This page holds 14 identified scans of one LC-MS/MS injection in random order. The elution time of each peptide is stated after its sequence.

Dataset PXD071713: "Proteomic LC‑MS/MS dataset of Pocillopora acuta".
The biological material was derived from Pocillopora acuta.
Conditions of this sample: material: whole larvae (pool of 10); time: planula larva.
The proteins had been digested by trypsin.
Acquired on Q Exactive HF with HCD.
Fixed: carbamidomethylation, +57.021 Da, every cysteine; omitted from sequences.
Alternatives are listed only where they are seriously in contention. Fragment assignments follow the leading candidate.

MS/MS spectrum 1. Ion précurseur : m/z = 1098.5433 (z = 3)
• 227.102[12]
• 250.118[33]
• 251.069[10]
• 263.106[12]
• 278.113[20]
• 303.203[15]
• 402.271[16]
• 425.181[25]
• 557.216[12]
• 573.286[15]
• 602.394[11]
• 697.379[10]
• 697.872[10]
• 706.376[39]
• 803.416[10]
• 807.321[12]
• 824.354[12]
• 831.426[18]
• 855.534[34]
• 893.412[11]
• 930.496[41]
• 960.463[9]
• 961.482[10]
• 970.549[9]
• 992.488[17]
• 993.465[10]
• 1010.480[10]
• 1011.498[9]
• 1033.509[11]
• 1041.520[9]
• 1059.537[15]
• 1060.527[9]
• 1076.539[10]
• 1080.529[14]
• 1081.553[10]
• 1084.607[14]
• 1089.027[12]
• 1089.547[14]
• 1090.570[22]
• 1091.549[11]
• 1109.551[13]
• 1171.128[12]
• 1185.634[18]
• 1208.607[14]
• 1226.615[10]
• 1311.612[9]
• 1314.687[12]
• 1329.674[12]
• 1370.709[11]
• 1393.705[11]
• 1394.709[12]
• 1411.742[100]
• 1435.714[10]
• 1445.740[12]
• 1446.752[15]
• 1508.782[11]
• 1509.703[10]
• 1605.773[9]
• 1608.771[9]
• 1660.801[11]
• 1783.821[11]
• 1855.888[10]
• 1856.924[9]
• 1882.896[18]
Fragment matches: 303.20 y_3, 402.27 y_4, 602.39 y_6, 855.53 y_9, 970.55 y_10, 1084.61 y_11, 1185.63 y_12, 1314.69 y_13, 1411.74 y_14, 706.38 y_14^2, 1171.13 y_22^2, 1370.71 y_26^2, 1508.78 y_28^2, 1060.53 y_29^3, 278.11 b_2, 425.18 b_3, 824.35 b_7, 1783.82 b_15, 1882.90 b_16, 1393.71 y_14-18, 1394.71 y_14-17, 697.38 y_14-18^2, 697.87 y_14-17^2, 1226.62 y_23-18^2, 807.32 b_7-17, 250.12 a_2, 227.10 internal EP
Suggested sequence: NYFEGNVEPFIKSEEVPETNDGPVTVVVGK [confident, 99%]
RT (min): 39.0

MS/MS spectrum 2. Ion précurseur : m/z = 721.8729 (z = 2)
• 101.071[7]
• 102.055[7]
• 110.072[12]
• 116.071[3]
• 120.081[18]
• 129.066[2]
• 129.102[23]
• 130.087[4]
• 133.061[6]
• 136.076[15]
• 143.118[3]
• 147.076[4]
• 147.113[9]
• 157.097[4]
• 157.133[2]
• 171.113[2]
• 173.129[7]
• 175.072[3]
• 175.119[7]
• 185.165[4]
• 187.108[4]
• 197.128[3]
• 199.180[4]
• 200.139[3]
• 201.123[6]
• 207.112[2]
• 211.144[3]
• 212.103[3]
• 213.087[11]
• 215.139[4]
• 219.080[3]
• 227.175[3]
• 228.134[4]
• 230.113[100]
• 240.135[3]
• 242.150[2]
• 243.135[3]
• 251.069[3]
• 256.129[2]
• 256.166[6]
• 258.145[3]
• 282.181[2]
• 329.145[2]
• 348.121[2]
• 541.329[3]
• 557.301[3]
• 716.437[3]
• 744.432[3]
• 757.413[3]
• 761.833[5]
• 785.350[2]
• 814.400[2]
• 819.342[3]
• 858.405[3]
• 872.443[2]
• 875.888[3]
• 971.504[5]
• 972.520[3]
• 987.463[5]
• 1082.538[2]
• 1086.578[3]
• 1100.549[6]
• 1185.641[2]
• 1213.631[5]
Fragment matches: 133.06 y_1, 230.11 y_2, 243.14 b_2, 557.30 b_5, 757.41 b_7, 872.44 b_8, 987.46 b_9, 1100.55 b_10, 1213.63 b_11, 212.10 y_2-18, 213.09 y_2-17, 1082.54 b_10-18, 215.14 a_2, 1185.64 a_11, 102.06 Imm-E
Suggested sequence: LEKGESIDDLIPN [confident, 99%]
RT (min): 33.1

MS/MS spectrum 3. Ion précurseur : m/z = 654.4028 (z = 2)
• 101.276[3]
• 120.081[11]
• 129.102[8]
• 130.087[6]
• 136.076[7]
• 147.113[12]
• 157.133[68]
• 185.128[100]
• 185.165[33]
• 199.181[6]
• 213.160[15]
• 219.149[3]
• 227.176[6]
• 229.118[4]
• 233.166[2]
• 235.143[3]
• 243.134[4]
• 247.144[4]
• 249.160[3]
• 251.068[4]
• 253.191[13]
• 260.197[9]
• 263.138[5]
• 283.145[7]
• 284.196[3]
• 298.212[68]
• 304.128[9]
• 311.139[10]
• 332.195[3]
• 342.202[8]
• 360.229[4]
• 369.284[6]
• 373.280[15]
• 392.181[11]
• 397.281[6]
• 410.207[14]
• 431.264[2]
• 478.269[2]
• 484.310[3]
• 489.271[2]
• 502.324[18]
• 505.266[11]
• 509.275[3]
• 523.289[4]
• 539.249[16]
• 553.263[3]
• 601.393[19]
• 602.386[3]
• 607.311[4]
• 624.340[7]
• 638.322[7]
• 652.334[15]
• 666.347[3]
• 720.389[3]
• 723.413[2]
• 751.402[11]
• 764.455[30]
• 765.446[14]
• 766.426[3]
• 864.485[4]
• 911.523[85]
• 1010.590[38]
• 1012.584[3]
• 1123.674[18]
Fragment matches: 147.11 y_1, 260.20 y_2, 373.28 y_3, 502.32 y_4, 601.39 y_5, 764.46 y_6, 911.52 y_7, 1010.59 y_8, 1123.67 y_9, 185.13 b_2, 298.21 b_3, 397.28 b_4, 129.10 y_1-18, 130.09 y_1-17, 484.31 y_4-18, 157.13 a_2, 369.28 a_4, 185.17 internal LV-28, 199.18 internal LL-28, 213.16 internal LV, 219.15 internal VF-28, 227.18 internal LL, 229.12 internal VE, 235.14 internal YV-28, 243.13 internal EL, 247.14 internal VF, 263.14 internal YV, 283.15 internal FY-28, 311.14 internal FY, 342.20 internal VEL, 360.23 internal LVF, 392.18 internal YVE, 410.21 internal VFY, 505.27 internal YVEL, 509.28 internal VFYV, 523.29 internal LVFY, 539.25 internal FYVE, 120.08 Imm-F, 136.08 Imm-Y
Suggested sequence: ALLVFYVELLK [confident, 99%]
RT (min): 54.0

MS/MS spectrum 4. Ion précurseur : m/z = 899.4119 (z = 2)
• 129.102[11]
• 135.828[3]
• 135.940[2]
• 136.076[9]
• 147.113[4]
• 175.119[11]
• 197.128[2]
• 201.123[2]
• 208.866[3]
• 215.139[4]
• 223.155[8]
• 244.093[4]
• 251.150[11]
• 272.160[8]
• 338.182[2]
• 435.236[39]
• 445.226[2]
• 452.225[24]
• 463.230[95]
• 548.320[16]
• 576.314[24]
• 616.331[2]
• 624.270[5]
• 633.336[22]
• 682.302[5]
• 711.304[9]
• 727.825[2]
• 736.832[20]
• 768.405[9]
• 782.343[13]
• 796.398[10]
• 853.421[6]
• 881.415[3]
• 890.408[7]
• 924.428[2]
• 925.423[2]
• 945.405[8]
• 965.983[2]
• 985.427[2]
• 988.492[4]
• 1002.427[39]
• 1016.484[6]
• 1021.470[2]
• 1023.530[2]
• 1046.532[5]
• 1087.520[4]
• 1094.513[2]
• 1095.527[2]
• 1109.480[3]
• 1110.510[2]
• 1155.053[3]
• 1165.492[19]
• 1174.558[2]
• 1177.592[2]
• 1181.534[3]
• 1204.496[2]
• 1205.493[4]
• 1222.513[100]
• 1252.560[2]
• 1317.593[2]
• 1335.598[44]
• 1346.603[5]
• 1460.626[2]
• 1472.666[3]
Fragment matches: 175.12 y_1, 338.18 y_2, 452.23 y_3, 624.27 y_5, 711.30 y_6, 782.34 y_7, 945.41 y_8, 1002.43 y_9, 1165.49 y_10, 1222.51 y_11, 1335.60 y_12, 1472.67 y_13, 736.83 y_13^2, 463.23 b_4, 576.31 b_5, 633.34 b_6, 796.40 b_7, 853.42 b_8, 1016.48 b_9, 1087.52 b_10, 1174.56 b_11, 1346.60 b_13, 1204.50 y_11-18, 1205.49 y_11-17, 1317.59 y_12-18, 727.83 y_13-18^2, 435.24 a_4, 548.32 a_5, 768.41 a_7, 988.49 a_9, 890.41 p-18^2, 197.13 internal TI-18, 215.14 internal TI, 223.16 internal IH-28, 251.15 internal IH, 136.08 Imm-Y
Suggested sequence: [-17.0265]-QTIHLGYGYASGDNYR [confident, 99%]
RT (min): 30.3

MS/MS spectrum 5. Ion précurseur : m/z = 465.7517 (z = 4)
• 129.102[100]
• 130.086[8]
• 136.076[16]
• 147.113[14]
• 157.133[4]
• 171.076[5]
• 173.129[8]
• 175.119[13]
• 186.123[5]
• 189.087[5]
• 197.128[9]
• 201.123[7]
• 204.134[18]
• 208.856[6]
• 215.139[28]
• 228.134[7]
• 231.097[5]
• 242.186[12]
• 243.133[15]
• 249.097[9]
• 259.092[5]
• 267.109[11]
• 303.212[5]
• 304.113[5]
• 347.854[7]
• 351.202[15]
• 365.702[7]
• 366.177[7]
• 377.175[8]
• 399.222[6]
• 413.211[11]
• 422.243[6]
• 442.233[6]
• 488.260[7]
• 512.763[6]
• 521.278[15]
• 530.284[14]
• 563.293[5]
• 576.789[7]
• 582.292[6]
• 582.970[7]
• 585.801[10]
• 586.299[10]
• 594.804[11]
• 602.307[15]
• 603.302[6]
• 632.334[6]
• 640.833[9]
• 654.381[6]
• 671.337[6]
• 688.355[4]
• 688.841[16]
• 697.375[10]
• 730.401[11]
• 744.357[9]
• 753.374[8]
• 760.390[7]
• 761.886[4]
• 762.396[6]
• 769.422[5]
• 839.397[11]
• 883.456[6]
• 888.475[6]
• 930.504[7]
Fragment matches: 147.11 y_1, 204.13 y_2, 351.20 y_3, 488.26 y_4, 602.31 y_5, 730.40 y_6, 365.70 y_6^2, 422.24 y_7^2, 930.50 y_8, 530.28 y_9^2, 594.80 y_10^2, 688.84 y_12^2, 753.37 y_13^2, 582.97 y_15^3, 242.19 b_2, 129.10 y_1-18, 130.09 y_1-17, 186.12 y_2-18, 521.28 y_9-18^2, 585.80 y_10-18^2, 586.30 y_10-17^2, 744.36 y_13-18^2, 654.38 b_6-18
Suggested sequence: LKLESTEESLKNHFGK [confident, 99%]
RT (min): 23.8

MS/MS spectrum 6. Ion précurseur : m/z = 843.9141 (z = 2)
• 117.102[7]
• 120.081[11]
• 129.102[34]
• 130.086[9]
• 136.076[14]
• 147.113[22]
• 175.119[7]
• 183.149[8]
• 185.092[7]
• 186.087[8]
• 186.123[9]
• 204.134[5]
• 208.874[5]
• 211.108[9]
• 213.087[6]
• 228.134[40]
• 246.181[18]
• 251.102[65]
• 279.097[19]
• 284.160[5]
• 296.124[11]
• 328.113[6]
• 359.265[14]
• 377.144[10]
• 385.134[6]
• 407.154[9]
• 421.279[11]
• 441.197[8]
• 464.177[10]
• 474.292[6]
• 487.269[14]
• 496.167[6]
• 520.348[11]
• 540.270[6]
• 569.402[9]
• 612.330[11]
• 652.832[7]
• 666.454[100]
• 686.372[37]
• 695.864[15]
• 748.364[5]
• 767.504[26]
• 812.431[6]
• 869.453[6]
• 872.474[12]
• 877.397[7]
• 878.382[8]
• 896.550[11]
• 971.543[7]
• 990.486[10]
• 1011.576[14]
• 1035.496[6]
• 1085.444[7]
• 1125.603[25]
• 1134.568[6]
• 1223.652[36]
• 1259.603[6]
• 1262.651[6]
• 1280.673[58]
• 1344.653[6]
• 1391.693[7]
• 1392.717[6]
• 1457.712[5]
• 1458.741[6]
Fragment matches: 147.11 y_1, 246.18 y_2, 359.27 y_3, 569.40 y_5, 666.45 y_6, 767.50 y_7, 896.55 y_8, 1011.58 y_9, 1223.65 y_11, 612.33 y_11^2, 1280.67 y_12, 279.10 b_2, 407.15 b_3, 464.18 b_4, 129.10 y_1-18, 130.09 y_1-17, 1391.69 y_13-17, 695.86 y_13-18^2, 251.10 a_2, 185.09 internal PD-28, 186.09 internal QG, 213.09 internal PD, 328.11 internal PDD, 385.13 internal GPDD, 421.28 internal PPLL, 520.35 internal PPLLV, 136.08 Imm-Y
Suggested sequence: DYQGPDDETPPLLVK [confident, 99%]
RT (min): 32.7

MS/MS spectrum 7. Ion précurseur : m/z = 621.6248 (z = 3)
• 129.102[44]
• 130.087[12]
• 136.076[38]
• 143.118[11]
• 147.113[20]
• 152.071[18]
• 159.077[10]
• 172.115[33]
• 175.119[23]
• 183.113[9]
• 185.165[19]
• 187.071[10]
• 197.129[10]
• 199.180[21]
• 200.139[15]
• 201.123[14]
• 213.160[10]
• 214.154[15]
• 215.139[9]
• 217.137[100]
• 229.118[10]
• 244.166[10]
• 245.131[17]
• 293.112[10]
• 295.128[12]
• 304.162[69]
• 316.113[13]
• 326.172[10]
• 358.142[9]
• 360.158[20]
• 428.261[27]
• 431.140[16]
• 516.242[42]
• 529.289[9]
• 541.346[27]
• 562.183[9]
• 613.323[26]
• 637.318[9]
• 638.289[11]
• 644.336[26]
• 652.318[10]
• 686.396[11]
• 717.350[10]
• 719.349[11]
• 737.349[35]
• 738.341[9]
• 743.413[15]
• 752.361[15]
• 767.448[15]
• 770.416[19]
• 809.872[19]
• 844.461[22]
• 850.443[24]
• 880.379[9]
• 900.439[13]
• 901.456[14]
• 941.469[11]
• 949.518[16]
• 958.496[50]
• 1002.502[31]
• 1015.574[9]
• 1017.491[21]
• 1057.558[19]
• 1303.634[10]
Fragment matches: 175.12 y_1, 304.16 y_2, 516.24 y_4, 644.34 y_5, 743.41 y_6, 844.46 y_7, 958.50 y_8, 1057.56 y_9, 529.29 y_9^2, 1303.63 y_11, 652.32 y_11^2, 752.36 y_13^2, 809.87 y_14^2, 245.13 b_2, 360.16 b_3, 941.47 y_8-17, 217.14 a_2, 316.11 internal DAE, 431.14 internal DAED
Suggested sequence: MLDAEDMVNTVKPDER [confident, 99%]
Likely interfering peptide: QITMNDLPVGR, charge 2, m/z 622.33; its peaks: 428.26 y_4, 541.35 y_5, 770.42 y_7, 901.46 y_8, 1002.50 y_9
RT (min): 30.2

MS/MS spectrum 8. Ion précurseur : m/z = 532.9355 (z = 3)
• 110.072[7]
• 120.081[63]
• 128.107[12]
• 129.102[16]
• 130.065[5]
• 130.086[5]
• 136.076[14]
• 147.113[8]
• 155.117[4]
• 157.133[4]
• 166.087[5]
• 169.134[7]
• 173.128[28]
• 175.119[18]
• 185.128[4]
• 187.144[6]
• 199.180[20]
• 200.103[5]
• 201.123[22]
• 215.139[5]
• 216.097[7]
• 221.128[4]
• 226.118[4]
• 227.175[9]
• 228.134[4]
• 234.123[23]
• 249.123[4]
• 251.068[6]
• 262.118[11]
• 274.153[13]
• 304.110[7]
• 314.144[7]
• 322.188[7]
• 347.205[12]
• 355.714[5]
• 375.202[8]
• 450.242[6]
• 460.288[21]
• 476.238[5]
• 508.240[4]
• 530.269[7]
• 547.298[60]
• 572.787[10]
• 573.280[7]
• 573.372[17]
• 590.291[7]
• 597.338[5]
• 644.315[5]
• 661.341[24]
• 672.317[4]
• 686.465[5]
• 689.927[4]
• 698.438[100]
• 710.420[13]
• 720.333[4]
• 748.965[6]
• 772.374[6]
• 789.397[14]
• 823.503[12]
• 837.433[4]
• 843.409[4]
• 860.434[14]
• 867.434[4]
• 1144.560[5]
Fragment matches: 175.12 y_1, 322.19 y_2, 450.24 y_3, 547.30 y_4, 274.15 y_4^2, 661.34 y_5, 789.40 y_6, 860.43 y_7, 262.12 b_2, 375.20 b_3, 590.29 b_5, 530.27 y_4-17, 644.32 y_5-17, 772.37 y_6-17, 843.41 y_7-17, 720.33 b_6-17, 234.12 a_2, 347.21 a_3, 314.14 internal AQN, 120.08 Imm-F
Suggested sequence: NFLNTFAQNPQFR [confident, 99%]
RT (min): 37.1

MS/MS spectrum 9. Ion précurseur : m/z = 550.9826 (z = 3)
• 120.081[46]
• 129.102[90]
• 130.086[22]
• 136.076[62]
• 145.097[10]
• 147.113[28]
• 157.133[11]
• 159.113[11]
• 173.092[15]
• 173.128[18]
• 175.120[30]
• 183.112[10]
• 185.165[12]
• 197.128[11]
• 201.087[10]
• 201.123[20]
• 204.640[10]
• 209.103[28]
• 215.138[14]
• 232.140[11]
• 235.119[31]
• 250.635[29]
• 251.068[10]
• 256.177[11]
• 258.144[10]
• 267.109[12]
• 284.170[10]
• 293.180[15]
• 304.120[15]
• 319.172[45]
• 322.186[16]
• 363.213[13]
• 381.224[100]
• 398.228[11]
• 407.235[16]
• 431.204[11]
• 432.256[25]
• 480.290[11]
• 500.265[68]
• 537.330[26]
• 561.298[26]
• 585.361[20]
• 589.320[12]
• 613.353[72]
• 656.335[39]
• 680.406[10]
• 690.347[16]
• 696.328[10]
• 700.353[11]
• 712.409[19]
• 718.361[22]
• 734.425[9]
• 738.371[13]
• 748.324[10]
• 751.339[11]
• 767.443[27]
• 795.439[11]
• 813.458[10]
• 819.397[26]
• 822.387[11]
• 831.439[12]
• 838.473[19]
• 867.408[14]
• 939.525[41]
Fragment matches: 147.11 y_1, 284.17 y_2, 381.22 y_3, 480.29 y_4, 680.41 y_6, 767.44 y_7, 838.47 y_8, 939.53 y_9, 256.18 b_2, 500.27 b_4, 250.64 b_4^2, 613.35 b_5, 712.41 b_6, 813.46 b_7, 407.24 b_7^2, 129.10 y_1-18, 130.09 y_1-17, 363.21 y_3-18, 232.14 y_4-17^2, 120.08 b_2-17^2, 795.44 b_7-18, 398.23 b_7-18^2, 145.10 internal TA-28, 173.09 internal TA, 173.13 internal VT-28, 183.11 internal VT-18, 197.13 internal VP, 201.12 internal VT, 235.12 internal PH
Suggested sequence: RVPM[+15.9949]IVTASSLVPHK [confident, 99%]
Likely interfering peptide: AHLEEGNAQLKSEVEELGSR, charge 4, m/z 549.78; its peaks: 175.12 y_1, 209.10 b_2, 319.17 y_3, 322.19 b_3, 432.26 y_4, 561.30 y_5, 751.34 b_7
RT (min): 27.3

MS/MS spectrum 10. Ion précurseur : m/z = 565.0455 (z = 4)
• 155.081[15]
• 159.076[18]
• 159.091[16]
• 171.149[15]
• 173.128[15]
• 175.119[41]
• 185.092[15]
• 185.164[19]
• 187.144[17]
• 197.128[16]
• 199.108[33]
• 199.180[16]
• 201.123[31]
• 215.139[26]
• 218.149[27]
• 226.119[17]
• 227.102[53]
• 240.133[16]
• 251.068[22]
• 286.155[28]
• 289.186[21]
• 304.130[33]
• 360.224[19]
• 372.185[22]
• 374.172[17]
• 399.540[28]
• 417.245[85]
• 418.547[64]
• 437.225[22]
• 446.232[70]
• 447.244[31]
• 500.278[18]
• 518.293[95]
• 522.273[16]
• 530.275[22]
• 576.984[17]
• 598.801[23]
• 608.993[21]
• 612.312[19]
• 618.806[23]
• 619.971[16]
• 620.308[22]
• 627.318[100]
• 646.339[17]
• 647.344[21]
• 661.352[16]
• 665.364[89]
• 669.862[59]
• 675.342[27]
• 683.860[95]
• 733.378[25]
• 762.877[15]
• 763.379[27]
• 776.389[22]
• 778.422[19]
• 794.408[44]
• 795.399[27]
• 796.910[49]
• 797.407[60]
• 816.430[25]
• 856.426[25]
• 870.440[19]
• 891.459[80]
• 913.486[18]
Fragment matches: 218.15 y_2, 289.19 y_3, 360.22 y_4, 417.25 y_5, 518.29 y_6, 665.36 y_7, 794.41 y_8, 891.46 y_9, 446.23 y_9^2, 372.19 b_3, 500.28 b_4, 530.28 b_9^2, 598.80 b_10^2, 399.54 b_10^3, 627.32 b_11^2, 418.55 b_11^3, 683.86 b_12^2, 796.91 b_14^2, 870.44 b_15^2, 201.12 y_2-17, 647.34 y_7-18, 776.39 y_8-18, 437.23 y_9-18^2, 522.27 y_11-18^2, 240.13 b_2-17, 618.81 b_11-17^2, 675.34 b_12-17^2, 155.08 internal GP, 159.08 internal TG, 199.11 internal PE-28, 227.10 internal PE, 374.17 internal PEF, 797.41 b_14^2+i
Suggested sequence: KQDKEYGPIHGLPEFTGAAAK [confident, 99%]
RT (min): 27.3

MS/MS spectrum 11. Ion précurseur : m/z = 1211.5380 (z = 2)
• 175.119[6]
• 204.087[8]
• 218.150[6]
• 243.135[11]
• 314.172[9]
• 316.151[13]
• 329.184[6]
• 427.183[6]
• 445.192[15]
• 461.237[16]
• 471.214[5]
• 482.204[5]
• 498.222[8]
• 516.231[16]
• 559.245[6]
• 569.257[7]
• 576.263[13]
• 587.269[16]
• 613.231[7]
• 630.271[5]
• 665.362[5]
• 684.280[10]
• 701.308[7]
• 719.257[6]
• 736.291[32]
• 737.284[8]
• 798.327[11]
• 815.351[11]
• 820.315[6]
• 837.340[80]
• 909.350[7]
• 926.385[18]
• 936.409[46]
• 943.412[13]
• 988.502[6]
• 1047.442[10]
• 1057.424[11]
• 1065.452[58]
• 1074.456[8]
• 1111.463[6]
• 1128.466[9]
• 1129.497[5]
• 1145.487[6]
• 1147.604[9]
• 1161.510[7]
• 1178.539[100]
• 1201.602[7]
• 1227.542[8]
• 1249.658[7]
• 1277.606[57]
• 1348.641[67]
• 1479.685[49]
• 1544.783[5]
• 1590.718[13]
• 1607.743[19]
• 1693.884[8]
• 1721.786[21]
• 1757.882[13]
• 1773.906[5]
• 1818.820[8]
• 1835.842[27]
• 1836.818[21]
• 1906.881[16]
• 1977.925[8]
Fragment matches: 218.15 y_2, 461.24 y_4, 576.26 y_5, 736.29 y_6, 837.34 y_7, 936.41 y_8, 1065.45 y_9, 1178.54 y_10, 1277.61 y_11, 1348.64 y_12, 1479.69 y_13, 1607.74 y_14, 1721.79 y_15, 1835.84 y_16, 1906.88 y_17, 1977.93 y_18, 316.15 b_3, 445.19 b_4, 516.23 b_5, 587.27 b_6, 701.31 b_7, 815.35 b_8, 943.41 b_9, 1074.46 b_10, 1145.49 b_11, 329.18 y_3-18, 820.32 y_7-17, 1047.44 y_9-18, 1161.51 y_10-17, 1590.72 y_14-17, 1818.82 y_16-17, 427.18 b_4-18, 498.22 b_5-18, 569.26 b_6-18, 684.28 b_7-17, 798.33 b_8-17, 926.39 b_9-17, 1057.42 b_10-17, 1128.47 b_11-17, 1227.54 b_12-17, 243.14 internal LE, 314.17 internal LEA
Suggested sequence: SDLEAANNQMAVLEVTCDNEAK [probable, 90%]
RT (min): 32.8

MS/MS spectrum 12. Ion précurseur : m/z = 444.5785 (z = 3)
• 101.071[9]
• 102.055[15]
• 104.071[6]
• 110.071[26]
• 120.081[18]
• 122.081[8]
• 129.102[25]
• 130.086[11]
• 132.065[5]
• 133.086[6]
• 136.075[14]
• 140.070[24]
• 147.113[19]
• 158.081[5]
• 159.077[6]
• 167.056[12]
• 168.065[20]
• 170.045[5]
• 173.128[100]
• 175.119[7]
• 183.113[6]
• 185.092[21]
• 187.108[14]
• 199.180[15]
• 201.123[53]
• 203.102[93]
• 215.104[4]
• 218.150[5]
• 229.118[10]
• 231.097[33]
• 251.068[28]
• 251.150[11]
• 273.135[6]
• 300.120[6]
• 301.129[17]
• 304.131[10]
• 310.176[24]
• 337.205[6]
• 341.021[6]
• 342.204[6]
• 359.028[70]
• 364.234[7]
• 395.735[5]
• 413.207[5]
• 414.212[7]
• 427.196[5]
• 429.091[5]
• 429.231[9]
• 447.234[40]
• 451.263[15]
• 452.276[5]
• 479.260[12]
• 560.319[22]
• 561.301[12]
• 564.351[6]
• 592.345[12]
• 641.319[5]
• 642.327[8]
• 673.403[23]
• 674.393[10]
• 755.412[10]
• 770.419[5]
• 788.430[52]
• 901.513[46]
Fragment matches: 147.11 y_1, 310.18 y_2, 447.23 y_3, 560.32 y_4, 673.40 y_5, 337.21 y_5^2, 788.43 y_6, 901.51 y_7, 451.26 y_7^2, 231.10 b_2, 129.10 y_1-18, 130.09 y_1-17, 770.42 y_6-18, 300.12 b_3-18, 413.21 b_4-18, 641.32 b_6-18, 203.10 a_2, 342.20 internal LLD, 364.23 internal LLH, 414.21 internal LHY, 429.23 internal SLLD, 479.26 internal DLLH, 102.06 Imm-E, 110.07 Imm-H, 136.08 Imm-Y
Suggested sequence: TESLLDLLHYK [confident, 99%]
RT (min): 41.0

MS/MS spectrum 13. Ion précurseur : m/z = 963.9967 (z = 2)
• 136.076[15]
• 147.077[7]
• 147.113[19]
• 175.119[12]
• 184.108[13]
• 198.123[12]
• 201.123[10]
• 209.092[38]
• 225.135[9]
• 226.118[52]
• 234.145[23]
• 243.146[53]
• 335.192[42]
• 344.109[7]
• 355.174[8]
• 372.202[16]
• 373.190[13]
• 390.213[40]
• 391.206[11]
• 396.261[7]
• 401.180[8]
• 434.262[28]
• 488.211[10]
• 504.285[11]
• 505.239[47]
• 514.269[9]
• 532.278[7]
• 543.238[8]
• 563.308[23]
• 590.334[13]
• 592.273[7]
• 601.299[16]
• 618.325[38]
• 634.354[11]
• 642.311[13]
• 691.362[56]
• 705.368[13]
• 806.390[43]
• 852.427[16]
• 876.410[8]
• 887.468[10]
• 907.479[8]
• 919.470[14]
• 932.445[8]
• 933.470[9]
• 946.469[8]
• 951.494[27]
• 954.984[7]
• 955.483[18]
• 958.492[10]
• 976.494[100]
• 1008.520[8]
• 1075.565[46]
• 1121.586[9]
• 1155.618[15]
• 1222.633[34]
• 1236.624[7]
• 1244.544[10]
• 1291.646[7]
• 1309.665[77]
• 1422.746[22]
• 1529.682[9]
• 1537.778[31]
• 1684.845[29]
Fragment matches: 147.11 y_1, 234.15 y_2, 335.19 y_3, 434.26 y_4, 563.31 y_5, 691.36 y_7, 806.39 y_8, 919.47 y_9, 976.49 y_10, 1075.57 y_11, 1222.63 y_12, 1309.67 y_13, 1422.75 y_14, 1537.78 y_15, 1684.85 y_16, 243.15 b_2, 390.21 b_3, 505.24 b_4, 618.33 b_5, 852.43 b_7, 951.49 b_8, 1008.52 b_9, 1236.62 b_11, 958.49 y_10-18, 1291.65 y_13-18, 225.14 b_2-18, 226.12 b_2-17, 372.20 b_3-18, 373.19 b_3-17, 488.21 b_4-17, 601.30 b_5-17, 590.33 a_5, 954.98 p-18^2, 955.48 p-17^2, 201.12 internal IS, 504.29 internal KFDI
Suggested sequence: NKFDISFVGIDGAEVTSK [confident, 99%]
RT (min): 36.4

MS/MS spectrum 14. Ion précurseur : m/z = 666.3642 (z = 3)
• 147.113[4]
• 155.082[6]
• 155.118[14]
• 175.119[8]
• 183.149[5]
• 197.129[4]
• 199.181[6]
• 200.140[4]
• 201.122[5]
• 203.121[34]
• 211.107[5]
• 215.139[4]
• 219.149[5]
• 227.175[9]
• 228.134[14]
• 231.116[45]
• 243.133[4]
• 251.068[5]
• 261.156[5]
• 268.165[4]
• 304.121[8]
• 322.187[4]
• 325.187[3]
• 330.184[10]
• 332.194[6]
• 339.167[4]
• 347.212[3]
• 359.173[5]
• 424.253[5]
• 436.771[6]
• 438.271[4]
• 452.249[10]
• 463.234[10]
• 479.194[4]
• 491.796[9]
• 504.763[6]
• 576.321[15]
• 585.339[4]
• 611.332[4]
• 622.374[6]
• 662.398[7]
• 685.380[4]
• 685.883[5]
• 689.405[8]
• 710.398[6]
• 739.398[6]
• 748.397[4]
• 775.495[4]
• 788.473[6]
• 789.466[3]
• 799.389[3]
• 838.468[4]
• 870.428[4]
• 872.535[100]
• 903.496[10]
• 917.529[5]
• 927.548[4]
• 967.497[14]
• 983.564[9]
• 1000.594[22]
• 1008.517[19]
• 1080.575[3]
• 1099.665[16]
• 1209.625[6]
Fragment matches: 147.11 y_1, 261.16 y_2, 332.19 y_3, 463.23 y_4, 576.32 y_5, 689.41 y_6, 788.47 y_7, 917.53 y_8, 611.33 b_5, 710.40 b_6, 838.47 b_7, 967.50 b_8, 1080.58 b_9, 1209.63 b_10, 685.38 y_12-17^2, 219.15 a_2, 685.88 y_12-17^2+i
Suggested sequence: FVIHNVQELEVLLMANK [probable, 90%]
RT (min): 46.0